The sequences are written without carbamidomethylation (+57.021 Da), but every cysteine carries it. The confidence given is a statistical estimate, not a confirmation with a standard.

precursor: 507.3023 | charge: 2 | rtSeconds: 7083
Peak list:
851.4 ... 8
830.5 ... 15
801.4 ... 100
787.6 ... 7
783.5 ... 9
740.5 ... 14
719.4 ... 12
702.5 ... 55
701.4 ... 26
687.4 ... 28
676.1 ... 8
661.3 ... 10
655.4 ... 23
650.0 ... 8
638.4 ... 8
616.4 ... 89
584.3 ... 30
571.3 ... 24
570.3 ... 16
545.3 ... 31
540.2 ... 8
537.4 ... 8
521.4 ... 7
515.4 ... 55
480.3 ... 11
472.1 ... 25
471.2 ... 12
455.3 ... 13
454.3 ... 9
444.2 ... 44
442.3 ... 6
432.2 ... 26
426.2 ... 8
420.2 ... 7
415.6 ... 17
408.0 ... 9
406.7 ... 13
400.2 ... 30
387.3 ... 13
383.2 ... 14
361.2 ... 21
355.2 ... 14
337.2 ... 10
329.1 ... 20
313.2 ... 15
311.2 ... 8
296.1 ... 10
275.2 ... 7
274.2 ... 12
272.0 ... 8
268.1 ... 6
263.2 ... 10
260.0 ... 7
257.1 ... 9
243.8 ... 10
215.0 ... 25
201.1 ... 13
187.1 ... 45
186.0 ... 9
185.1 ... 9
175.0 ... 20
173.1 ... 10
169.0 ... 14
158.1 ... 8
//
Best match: LAQWAGLVR
Estimated probability: 0.99
PTMs: none
Monoisotopic mass: 1012.5818 Da
Precursor mass error: +8.1 ppm
Share of listed intensity explained: 22%
Cleavages seen: 7 of 8
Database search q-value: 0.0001
From protein: 40S ribosomal protein S12 (CGC20_17345, A0A3S5H6N5)
Position in protein: 97-105
Protein's organism: Leishmania donovani
Stretches of unproven order: L1-A2
What each peak is:
mz,ion
158.1,y1-NH3
175.0,y1
185.1,b2
257.1,y2-NH3
274.2,y2
296.1,b3-NH3
313.2,b3
387.3,y3
426.2,y4-H2O
444.2,y4
515.4,y5
570.3,b5
701.4,y6
740.5,b7

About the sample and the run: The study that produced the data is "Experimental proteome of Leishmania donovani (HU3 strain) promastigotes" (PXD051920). The biological source of the sample is Leishmania donovani. The sample: strain: HU3; material: promastigote cells; time: mid-logarithmic growth phase; medium: RPMI with 10% fetal bovine serum and hemin. Proteins were subjected to digestion with trypsin. Note that the instrument was LTQ Orbitrap Velos. Low-resolution MS/MS; allow 0.5 m/z on fragment masses.